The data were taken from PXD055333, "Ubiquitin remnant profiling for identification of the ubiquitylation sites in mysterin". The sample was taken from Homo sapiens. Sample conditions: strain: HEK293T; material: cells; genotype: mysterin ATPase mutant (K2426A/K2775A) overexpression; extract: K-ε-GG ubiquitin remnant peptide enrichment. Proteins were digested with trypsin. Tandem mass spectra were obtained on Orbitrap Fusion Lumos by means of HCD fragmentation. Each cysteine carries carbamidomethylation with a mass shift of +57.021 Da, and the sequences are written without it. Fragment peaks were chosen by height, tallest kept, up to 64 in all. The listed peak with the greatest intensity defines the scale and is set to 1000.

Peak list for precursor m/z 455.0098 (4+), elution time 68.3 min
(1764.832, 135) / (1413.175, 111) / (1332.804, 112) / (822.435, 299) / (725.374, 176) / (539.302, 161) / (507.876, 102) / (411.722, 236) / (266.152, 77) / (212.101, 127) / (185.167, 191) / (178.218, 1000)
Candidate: LVAEK[+114.0429]LNIPWNHIR - possible
Neutral mass: 1816.010 Da
Matched peaks:
- y(6), 822.44
- y(6)^2, 411.72
- a(2), 185.17
- y(5), 725.37
- y(4), 539.30